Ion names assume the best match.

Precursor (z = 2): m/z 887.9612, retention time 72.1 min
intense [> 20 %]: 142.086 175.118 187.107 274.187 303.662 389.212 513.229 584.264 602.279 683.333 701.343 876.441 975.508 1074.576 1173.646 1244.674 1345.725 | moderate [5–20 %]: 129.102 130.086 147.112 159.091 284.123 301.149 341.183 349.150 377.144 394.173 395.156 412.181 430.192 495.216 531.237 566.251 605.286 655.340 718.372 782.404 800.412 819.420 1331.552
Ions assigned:
175.118,y1 +R
274.187,y2 +V
389.212,y3 +D
605.286,y5 +TD
718.372,y6 +I
819.420,y7 +T
876.441,y8 +G
975.508,y9 +V
1074.576,y10 +V
1173.646,y11 +V
1244.674,y12 +A
1345.725,y13 +T
430.192,b3 +ENK(+58.01)
531.237,b4 +T
602.279,b5 +A
701.343,b6 +V
800.412,b7 +V
412.181,b3-18
513.229,b4-18
584.264,b5-18
683.333,b6-18
782.404,b7-18
301.149,internal-NK(+58.01)
Peptide call: ENK(+58.01)TAVVVGTITDDVR - 70%
Precursor neutral mass: 1773.908 Da

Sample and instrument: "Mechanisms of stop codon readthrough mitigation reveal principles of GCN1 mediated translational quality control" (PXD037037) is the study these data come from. The study covers Caenorhabditis elegans and Homo sapiens. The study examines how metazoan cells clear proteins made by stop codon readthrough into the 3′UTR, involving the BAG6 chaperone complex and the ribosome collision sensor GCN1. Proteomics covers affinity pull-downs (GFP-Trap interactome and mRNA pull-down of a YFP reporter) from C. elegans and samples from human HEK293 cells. Peptides were produced with trypsin as the protease. Tandem mass spectra were obtained on Q Exactive HF by means of HCD fragmentation.